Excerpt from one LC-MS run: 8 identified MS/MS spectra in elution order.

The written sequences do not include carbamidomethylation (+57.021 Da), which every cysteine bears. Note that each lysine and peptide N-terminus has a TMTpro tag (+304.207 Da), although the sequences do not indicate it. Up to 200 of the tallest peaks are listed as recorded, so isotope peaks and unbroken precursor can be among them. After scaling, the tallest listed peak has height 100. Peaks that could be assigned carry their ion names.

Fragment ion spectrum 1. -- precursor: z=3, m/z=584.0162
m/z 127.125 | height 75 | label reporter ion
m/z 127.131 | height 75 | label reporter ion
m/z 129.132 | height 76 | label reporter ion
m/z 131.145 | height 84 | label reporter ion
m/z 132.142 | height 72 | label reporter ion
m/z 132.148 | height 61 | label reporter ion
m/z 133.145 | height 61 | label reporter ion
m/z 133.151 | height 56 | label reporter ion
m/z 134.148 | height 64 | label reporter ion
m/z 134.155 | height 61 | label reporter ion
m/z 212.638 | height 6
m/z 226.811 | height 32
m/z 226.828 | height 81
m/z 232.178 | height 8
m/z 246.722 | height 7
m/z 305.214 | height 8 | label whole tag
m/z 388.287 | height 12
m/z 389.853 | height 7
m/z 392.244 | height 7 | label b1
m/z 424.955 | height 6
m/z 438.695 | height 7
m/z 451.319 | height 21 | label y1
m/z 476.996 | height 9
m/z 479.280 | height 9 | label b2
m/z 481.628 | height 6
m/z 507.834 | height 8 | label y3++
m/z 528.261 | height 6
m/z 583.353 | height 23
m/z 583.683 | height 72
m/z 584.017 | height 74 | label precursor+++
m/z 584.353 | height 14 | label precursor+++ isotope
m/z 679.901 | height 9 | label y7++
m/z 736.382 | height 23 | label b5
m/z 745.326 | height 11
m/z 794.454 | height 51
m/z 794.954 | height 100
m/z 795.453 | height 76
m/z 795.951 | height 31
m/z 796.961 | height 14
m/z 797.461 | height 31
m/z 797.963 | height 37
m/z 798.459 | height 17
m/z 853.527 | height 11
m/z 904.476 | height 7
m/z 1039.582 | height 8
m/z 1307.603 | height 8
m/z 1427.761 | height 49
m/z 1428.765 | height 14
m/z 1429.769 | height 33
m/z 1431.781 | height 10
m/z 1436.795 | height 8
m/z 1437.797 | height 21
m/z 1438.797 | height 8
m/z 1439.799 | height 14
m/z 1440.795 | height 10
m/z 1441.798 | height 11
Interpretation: SSAADMKK
Confidence in the match: 90%
Modifications: only the fixed ones
Theoretical neutral mass: 1749.0276 Da
Explained intensity: 50%
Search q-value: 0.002

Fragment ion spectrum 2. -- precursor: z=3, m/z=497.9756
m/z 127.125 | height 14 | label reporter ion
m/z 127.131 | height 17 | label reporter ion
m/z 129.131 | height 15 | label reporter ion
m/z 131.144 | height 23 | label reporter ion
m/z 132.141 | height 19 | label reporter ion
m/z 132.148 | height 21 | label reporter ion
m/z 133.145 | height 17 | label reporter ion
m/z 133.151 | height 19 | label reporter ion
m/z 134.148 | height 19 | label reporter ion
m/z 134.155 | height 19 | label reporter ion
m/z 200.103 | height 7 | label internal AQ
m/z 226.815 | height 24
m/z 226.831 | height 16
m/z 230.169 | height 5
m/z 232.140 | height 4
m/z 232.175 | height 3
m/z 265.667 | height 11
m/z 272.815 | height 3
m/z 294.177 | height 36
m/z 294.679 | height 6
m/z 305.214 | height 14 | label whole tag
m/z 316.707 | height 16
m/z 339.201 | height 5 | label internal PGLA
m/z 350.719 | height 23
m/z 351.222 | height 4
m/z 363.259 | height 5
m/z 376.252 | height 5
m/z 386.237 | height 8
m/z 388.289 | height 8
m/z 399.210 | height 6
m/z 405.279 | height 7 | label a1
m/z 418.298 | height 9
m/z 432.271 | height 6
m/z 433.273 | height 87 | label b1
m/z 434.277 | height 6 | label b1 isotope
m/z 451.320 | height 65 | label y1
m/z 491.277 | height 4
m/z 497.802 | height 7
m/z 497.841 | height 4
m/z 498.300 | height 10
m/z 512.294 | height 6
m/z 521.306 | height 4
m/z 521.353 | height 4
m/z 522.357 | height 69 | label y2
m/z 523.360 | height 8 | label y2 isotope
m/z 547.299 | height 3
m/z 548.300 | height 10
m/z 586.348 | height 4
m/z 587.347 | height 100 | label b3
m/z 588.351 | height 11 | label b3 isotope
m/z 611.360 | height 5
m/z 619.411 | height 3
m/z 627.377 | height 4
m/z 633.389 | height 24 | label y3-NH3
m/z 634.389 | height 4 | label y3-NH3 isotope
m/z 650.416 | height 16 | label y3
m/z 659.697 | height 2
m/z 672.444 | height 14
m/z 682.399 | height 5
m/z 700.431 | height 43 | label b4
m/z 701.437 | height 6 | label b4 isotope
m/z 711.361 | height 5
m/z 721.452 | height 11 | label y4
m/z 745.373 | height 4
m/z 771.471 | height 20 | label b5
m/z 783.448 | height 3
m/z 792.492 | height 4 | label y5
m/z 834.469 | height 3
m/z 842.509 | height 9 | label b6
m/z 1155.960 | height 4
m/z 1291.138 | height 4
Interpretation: QPGLAAQAK
Confidence in the match: 99%
Modifications: only the fixed ones
Theoretical neutral mass: 1490.9066 Da
Explained intensity: 70%
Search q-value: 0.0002
Likely interfering peptide: DAGYTAVISHR [z=3] - 399.210 y3; 491.277 b2; 512.294 y4; 548.300 b3; 611.360 y5; 682.399 y6; 711.361 b4; 783.448 y7

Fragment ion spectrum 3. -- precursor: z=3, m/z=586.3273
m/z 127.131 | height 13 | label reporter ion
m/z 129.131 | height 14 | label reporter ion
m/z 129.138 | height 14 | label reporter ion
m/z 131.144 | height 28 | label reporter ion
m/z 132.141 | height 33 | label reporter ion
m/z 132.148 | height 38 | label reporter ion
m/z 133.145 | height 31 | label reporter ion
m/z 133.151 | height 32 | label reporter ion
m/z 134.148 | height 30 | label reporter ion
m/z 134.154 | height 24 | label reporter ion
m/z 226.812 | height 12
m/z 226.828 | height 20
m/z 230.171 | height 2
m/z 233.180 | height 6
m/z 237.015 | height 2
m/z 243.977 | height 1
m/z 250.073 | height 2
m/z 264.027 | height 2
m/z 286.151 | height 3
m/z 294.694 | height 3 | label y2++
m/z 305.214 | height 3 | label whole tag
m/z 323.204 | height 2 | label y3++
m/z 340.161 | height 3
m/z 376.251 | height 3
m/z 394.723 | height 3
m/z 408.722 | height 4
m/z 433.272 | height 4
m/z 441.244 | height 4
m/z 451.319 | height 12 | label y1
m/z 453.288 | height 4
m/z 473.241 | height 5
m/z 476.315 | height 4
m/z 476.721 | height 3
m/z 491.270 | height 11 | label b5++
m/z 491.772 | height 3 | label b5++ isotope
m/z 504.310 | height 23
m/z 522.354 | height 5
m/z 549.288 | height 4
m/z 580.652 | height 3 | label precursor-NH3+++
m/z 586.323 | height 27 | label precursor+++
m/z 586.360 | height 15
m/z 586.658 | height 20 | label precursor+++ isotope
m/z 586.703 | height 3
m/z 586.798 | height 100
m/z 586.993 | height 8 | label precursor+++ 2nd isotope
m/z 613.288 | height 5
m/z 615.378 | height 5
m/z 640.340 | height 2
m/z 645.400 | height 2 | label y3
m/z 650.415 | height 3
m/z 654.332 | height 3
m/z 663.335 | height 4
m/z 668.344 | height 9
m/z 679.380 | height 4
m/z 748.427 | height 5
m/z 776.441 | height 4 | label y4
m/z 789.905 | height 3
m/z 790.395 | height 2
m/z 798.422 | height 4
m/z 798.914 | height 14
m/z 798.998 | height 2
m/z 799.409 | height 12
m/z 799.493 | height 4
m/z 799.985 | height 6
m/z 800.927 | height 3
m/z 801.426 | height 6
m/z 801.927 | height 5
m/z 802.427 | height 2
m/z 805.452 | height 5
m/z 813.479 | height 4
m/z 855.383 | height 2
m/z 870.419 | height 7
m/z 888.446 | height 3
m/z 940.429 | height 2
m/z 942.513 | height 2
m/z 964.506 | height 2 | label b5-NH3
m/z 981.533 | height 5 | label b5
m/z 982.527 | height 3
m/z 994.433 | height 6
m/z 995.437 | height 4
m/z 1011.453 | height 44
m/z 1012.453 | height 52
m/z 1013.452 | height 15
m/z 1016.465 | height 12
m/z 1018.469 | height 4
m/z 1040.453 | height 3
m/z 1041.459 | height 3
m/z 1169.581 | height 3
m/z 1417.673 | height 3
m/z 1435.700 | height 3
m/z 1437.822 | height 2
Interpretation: RLYEDMGHK
Confidence in the match: 90%
Modifications: only the fixed ones
Theoretical neutral mass: 1755.9587 Da
Explained intensity: 41%
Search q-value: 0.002

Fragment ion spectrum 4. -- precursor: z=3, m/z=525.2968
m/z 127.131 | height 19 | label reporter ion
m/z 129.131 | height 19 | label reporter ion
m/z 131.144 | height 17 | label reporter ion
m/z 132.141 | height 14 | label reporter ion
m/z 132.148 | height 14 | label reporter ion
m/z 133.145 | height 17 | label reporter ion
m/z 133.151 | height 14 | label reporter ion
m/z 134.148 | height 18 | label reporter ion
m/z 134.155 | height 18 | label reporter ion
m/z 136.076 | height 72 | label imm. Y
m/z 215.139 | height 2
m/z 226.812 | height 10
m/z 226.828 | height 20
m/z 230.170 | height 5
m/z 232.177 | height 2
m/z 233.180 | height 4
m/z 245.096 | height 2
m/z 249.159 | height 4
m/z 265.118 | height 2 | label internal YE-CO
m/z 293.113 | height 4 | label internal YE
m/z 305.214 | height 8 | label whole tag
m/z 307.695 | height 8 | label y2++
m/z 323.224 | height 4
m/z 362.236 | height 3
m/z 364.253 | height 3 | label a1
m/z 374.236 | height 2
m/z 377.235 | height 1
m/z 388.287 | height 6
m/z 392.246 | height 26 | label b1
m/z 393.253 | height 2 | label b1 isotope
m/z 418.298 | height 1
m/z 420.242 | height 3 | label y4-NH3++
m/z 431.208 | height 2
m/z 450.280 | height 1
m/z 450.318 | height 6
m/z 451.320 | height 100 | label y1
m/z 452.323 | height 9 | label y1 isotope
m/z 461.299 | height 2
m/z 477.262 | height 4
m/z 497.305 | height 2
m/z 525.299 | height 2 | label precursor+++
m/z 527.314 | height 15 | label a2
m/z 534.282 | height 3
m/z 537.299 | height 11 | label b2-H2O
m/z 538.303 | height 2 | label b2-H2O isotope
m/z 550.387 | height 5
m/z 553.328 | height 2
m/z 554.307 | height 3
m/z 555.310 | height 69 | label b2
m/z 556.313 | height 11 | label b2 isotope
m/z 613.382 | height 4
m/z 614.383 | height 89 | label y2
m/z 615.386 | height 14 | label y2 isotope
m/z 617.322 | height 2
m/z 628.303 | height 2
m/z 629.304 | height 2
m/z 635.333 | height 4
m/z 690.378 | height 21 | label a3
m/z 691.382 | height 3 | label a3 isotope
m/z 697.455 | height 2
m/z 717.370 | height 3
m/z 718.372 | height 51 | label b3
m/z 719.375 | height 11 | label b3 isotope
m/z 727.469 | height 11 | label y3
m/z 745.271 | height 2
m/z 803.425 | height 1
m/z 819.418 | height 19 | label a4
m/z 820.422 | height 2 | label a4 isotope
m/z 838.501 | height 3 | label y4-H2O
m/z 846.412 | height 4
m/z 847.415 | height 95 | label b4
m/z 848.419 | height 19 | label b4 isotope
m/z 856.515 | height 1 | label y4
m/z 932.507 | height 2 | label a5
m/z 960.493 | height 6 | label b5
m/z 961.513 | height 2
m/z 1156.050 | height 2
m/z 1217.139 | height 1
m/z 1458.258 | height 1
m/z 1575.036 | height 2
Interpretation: SYYEIYK
Confidence in the match: 99%
Modifications: only the fixed ones
Theoretical neutral mass: 1572.8685 Da
Explained intensity: 87%
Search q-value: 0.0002

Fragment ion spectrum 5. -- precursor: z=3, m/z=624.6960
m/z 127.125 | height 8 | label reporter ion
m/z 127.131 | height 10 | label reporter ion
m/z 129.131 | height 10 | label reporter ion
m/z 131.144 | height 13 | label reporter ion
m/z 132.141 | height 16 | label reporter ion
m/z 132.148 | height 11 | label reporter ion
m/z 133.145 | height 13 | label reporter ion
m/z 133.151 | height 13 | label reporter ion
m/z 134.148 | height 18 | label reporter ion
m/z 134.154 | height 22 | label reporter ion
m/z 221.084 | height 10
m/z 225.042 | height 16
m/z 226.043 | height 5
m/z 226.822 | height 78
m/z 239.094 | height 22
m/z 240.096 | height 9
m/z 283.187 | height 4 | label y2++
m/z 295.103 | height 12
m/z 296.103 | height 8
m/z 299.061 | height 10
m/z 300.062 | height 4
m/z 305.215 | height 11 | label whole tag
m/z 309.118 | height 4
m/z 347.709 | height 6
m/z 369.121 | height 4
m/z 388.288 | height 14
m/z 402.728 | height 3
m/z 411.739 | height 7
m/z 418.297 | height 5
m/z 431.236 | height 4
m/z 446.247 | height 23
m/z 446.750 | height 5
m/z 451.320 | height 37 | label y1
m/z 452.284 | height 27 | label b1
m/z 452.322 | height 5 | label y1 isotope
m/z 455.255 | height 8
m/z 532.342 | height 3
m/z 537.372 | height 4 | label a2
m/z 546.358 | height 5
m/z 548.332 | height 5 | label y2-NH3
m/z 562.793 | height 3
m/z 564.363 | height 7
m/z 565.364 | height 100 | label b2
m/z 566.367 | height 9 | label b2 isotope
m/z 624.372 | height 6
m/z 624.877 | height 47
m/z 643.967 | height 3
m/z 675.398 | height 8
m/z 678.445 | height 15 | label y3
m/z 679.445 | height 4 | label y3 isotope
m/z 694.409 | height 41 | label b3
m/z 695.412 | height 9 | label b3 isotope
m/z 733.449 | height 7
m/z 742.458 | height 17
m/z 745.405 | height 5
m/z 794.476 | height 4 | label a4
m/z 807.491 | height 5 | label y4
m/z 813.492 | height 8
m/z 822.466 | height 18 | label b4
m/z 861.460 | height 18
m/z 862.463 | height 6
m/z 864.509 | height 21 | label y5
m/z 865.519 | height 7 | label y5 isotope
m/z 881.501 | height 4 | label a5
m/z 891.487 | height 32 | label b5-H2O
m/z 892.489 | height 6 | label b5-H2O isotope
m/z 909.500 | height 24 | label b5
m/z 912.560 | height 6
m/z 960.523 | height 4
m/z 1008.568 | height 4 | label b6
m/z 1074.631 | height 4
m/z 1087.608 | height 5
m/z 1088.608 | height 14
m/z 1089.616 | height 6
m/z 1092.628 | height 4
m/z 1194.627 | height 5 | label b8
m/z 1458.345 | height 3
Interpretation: FIEQSVGELNK
Confidence in the match: 99%
Modifications: only the fixed ones
Theoretical neutral mass: 1871.0650 Da
Explained intensity: 54%
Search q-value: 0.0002

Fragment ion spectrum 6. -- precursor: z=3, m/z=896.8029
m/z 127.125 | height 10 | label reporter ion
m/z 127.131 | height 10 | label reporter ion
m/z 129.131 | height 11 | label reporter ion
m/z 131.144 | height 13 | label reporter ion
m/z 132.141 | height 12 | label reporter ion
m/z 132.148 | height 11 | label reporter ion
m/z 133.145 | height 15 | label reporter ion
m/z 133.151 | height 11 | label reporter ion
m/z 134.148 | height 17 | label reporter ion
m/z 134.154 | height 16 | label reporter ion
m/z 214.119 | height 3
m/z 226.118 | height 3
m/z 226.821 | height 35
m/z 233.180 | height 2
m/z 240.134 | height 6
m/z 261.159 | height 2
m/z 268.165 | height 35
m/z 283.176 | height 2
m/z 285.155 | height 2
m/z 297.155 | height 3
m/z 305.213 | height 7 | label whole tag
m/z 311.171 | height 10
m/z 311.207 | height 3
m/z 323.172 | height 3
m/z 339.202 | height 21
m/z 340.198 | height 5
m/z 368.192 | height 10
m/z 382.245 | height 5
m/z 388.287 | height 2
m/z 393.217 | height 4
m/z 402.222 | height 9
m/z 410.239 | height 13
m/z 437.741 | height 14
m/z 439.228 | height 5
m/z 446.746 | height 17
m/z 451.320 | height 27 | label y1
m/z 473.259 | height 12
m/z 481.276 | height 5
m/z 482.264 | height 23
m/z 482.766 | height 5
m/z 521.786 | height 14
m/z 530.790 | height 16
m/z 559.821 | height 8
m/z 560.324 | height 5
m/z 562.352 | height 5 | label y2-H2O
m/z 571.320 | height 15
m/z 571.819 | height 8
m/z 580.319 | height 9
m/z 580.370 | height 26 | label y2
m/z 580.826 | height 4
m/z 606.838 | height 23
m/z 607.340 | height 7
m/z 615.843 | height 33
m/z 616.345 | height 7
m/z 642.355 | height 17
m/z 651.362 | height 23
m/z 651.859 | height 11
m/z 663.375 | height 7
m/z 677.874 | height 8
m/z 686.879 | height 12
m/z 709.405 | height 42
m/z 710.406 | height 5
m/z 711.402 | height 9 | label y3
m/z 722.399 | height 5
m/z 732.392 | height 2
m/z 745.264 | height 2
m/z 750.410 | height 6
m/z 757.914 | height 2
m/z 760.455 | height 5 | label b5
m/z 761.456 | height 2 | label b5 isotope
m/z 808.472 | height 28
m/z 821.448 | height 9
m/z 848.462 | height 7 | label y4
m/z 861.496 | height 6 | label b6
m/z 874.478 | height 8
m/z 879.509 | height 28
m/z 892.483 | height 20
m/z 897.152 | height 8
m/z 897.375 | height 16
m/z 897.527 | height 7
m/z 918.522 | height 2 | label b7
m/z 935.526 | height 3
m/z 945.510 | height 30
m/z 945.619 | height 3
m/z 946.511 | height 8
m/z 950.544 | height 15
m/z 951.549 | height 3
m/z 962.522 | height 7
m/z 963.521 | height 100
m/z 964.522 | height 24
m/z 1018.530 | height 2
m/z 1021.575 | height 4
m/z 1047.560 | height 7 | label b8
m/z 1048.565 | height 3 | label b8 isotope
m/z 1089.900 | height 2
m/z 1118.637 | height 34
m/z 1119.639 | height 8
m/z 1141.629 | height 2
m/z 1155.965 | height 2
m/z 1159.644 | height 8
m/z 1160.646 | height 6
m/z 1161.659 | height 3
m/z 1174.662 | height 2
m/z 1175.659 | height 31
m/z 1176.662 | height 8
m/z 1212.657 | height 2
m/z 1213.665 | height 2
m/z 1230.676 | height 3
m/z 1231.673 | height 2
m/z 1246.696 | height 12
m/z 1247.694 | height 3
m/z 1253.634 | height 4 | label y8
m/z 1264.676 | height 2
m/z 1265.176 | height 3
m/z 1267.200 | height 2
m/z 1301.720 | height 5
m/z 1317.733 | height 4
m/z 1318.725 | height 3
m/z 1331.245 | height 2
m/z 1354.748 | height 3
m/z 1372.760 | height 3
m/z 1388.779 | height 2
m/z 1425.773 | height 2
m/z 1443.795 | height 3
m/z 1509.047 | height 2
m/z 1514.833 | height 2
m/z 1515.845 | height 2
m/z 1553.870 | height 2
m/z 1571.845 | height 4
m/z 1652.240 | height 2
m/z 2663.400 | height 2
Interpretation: EALAATGELFQGYNAHMEK
Confidence in the match: 90%
Modifications: only the fixed ones
Theoretical neutral mass: 2687.3874 Da
Explained intensity: 18%
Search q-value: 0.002

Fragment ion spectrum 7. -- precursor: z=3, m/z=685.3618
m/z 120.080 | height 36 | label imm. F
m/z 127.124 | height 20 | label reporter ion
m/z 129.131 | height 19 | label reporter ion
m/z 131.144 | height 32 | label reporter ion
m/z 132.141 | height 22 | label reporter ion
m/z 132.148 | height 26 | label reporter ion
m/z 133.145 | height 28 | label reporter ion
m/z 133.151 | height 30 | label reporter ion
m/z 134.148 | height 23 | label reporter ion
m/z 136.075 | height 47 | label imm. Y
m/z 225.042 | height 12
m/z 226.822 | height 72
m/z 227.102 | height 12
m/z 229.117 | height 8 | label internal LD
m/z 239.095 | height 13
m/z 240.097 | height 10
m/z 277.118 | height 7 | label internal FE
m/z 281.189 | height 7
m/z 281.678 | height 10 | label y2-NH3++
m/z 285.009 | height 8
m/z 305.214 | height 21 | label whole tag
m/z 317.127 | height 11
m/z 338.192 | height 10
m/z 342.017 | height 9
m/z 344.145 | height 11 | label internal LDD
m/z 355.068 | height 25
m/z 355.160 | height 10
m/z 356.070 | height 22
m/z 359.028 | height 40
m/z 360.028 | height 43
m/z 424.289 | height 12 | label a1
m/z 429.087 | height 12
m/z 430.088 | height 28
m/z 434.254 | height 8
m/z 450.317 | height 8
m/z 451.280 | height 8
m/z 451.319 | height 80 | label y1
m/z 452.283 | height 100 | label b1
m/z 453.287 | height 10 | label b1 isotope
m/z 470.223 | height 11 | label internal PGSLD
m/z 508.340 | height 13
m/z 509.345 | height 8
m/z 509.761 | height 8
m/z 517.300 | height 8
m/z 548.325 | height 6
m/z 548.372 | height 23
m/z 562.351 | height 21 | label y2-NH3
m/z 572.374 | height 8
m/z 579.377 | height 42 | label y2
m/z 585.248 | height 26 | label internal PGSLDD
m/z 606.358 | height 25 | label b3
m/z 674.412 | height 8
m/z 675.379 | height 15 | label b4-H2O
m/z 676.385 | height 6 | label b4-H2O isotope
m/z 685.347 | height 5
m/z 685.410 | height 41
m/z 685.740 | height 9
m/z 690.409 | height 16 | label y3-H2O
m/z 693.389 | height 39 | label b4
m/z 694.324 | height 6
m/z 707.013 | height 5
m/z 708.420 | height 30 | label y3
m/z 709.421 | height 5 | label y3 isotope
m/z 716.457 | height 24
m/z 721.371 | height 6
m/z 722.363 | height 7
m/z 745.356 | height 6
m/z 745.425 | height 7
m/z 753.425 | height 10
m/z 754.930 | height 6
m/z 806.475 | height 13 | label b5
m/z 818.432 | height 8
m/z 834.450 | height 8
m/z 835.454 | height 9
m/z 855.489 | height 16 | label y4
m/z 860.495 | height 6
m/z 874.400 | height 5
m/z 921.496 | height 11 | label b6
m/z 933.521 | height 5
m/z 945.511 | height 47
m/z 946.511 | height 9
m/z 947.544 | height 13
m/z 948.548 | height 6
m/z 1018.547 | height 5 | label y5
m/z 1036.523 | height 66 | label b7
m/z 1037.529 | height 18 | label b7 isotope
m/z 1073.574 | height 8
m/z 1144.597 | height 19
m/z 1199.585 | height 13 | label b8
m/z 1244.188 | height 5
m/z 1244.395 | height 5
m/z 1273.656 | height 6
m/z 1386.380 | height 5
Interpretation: FPGSLDDYFEQK
Confidence in the match: 99%
Modifications: only the fixed ones
Theoretical neutral mass: 2053.0654 Da
Explained intensity: 55%
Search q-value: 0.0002

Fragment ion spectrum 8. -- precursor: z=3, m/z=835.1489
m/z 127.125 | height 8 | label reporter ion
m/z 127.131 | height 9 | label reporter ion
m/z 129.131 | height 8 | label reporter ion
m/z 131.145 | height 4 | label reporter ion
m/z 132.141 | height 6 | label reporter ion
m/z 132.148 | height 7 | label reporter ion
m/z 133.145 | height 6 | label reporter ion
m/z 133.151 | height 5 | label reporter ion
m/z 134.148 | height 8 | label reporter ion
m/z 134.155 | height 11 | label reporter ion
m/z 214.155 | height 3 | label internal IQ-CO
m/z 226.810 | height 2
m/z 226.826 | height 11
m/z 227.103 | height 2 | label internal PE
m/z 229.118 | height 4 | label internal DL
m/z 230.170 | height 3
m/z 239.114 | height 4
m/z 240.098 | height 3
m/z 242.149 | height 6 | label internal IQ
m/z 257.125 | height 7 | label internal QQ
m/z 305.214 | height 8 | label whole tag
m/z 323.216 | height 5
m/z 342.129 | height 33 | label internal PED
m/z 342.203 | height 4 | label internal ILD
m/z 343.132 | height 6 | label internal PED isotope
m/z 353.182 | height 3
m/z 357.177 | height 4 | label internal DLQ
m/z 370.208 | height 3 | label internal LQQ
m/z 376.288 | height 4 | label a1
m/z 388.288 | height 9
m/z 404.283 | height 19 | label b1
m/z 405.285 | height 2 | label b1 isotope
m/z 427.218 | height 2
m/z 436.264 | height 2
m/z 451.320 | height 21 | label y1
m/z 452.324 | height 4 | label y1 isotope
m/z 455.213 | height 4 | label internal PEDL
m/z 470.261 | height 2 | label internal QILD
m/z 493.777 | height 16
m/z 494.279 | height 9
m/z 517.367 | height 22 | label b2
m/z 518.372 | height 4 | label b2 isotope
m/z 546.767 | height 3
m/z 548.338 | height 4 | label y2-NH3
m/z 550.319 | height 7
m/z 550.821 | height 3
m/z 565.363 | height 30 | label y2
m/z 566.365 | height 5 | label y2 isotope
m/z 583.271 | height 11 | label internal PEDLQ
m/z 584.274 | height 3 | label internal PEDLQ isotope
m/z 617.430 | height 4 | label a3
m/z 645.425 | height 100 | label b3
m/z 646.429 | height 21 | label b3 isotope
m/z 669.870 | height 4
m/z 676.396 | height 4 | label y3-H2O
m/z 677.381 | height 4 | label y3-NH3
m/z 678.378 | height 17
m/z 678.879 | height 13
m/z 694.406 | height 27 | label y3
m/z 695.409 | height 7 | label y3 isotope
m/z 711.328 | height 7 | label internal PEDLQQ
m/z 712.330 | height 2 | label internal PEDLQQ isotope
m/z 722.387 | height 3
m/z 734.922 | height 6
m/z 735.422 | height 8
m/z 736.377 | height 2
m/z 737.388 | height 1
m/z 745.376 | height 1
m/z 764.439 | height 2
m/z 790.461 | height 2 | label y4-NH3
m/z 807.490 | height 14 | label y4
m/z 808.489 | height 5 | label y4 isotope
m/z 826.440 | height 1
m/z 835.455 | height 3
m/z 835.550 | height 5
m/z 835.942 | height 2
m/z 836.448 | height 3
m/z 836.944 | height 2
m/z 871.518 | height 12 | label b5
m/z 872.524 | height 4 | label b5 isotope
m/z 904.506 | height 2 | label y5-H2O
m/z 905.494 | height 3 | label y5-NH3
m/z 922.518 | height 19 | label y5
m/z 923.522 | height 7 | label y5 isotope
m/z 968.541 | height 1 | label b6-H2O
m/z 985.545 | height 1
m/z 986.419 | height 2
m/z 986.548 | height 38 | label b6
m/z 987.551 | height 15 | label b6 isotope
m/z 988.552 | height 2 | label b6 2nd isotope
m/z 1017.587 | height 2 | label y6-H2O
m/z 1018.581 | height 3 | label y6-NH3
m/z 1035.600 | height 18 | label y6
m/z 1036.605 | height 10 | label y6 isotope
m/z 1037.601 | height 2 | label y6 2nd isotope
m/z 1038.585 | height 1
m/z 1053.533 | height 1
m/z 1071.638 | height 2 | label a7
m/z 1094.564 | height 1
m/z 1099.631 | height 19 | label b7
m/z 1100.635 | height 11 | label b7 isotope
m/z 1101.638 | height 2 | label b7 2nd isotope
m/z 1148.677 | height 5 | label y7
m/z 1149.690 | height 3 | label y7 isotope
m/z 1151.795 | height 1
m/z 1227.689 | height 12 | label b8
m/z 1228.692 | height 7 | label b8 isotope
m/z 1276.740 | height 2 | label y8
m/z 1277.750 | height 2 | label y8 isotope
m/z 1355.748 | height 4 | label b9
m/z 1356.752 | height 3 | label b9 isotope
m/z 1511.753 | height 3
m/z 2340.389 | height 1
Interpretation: VIQPEDLQQILDLENK
Confidence in the match: 99%
Modifications: only the fixed ones
Theoretical neutral mass: 2502.4190 Da
Explained intensity: 81%
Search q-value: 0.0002

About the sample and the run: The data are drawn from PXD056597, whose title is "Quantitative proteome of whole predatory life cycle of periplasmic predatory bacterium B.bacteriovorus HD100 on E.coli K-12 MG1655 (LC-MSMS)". Source species: Bdellovibrio bacteriovorus HD100. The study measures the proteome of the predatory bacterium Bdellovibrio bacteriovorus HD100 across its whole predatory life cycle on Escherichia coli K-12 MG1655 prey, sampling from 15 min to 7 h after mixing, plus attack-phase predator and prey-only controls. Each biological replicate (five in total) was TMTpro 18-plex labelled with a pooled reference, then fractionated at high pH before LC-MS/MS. Experimental condition: strain: HD100 and K-12 MG1655; material: cell pellet; genotype: wild type; medium: Ca/HEPES buffer. enzyme=trypsin. Measurements were performed with Orbitrap Fusion Lumos as the instrument.